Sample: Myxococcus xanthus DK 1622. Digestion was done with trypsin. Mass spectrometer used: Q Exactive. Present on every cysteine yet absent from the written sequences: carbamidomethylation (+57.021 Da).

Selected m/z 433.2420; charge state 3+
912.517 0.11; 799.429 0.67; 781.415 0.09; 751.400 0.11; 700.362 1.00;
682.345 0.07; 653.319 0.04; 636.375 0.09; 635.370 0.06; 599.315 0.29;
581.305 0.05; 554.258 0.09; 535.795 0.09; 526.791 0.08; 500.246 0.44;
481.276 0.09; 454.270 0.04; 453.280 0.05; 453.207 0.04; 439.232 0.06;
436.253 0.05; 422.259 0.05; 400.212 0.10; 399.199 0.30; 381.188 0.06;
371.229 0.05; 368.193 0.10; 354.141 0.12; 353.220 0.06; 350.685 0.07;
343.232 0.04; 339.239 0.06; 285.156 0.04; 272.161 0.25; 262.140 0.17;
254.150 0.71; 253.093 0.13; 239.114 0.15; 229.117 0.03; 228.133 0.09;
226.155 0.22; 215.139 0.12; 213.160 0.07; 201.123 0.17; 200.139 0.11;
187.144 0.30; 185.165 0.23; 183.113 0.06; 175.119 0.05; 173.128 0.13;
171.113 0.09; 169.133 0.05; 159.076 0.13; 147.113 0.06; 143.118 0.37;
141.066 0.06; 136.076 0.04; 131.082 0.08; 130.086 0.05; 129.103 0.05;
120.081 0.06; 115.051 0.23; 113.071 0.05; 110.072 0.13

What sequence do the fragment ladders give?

Precursor: m/z 433.2420; charge: 3+; neutral mass: 1296.704 Da.

y ladder from the C-terminus, baseline water + proton = 19.018:
y1 147.113: +128.095 = K
y2 262.140: +115.027 = D
y3 399.199: +137.059 = H
y4 500.246: +101.047 = T
y5 599.315: +99.069 = V
y6 700.362: +101.047 = T
y7 799.429: +99.067 = V
y8 912.517: +113.088 = L/I
From the final y ion to the full peptide (MH+): 385.19 = an unassigned stretch

b ions, from the N-terminus, starting at a proton (1.007):
b ion 115.051: +114.044 = possibly N, or G + G
b ion 228.133: +113.082 = L/I
b ion 285.156: +57.023 = G

From b 285.156, y 912.517 and the neutral mass: 101.05 = T

From these steps alone: <gap 114.044>LGTLVTVTHDK. Mass does not tell L from I, so L stands for either.

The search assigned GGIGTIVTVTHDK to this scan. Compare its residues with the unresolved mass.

- GG: calculated 114.043, observed 114.044
The whole peptide comes to 1296.704 Da, against 1296.704 measured.

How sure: secure, 99%
Peak annotations: 110.072 [imm. H], 115.051 [b2], 129.103 [y1-H2O], 130.086 [y1-NH3], 131.082 [GT-CO internal], 141.066 [GT-H2O internal], 143.118 [GI-CO internal], 147.113 [y1], 159.076 [GT internal], 171.113 [GI internal], 173.128 [VT-CO internal], 183.113 [VT-H2O internal], 185.165 [IV-CO internal], 187.144 [TI-CO internal], 200.139 [a3], 201.123 [VT internal], 213.160 [IV internal], 215.139 [TI internal], 228.133 [b3], 239.114 [TH internal], 253.093 [HD internal], 254.150 [IGT-H2O internal], 262.140 [y2], 272.161 [IGT internal], 285.156 [b4], 350.685 [y6^2], 354.141 [THD internal], 368.193 [b5-H2O], 371.229 [GTIV internal], 381.188 [y3-H2O], 399.199 [y3], 439.232 [TVTH internal], 453.207 [VTHD internal], 481.276 [b6-H2O], 500.246 [y4], 526.791 [y10-H2O^2], 535.795 [y10^2], 581.305 [y5-H2O], 599.315 [y5], 682.345 [y6-H2O], 700.362 [y6], 781.415 [y7-H2O], 799.429 [y7], 912.517 [y8]